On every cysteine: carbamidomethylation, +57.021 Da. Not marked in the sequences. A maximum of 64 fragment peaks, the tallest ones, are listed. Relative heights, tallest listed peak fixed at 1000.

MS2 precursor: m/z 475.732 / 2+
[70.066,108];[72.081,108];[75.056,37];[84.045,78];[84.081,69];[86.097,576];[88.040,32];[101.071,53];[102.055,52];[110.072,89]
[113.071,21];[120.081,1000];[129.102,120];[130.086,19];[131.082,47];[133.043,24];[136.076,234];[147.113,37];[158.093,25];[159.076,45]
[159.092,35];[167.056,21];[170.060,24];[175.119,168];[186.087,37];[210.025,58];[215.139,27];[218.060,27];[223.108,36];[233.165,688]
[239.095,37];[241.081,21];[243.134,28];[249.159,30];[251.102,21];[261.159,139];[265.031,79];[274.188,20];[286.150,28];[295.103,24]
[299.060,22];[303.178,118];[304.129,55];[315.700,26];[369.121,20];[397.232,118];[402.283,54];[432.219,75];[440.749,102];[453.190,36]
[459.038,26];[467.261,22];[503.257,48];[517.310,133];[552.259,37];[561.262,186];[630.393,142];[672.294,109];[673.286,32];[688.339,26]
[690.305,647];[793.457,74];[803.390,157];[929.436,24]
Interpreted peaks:
175.119 y1 +R
303.178 y2 +Q
432.219 y3 +E
561.262 y4 +E
690.305 y5 +E
803.390 y6 +L
261.159 b2 +FL
158.093 y1-NH3
286.150 y2-NH3
672.294 y5-H2O
233.165 a2
215.139 internal-LE-CO
243.134 internal-LE
84.045 imm. E-H2O
86.097 imm. L/I
101.071 imm. Q
102.055 imm. E
120.081 imm. F
Proposed sequence: FLEEEQR (almost certain, 99%)
Mods: none
Formula: C41H63N11O15
Calculated monoisotopic mass: 949.4505 Da
Matched intensity: 63%
Source protein: Trichohyalin (TCHH, Q07283)
Organism: Homo sapiens
Residues whose order the peaks leave open: none

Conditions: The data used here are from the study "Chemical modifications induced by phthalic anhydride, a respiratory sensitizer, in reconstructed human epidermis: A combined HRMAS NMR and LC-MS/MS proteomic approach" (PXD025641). Taxon: Homo sapiens. The sample: material: reconstructed human epidermis. The protein sample was treated with trypsin for digestion. Spectra were acquired on Q Exactive HF.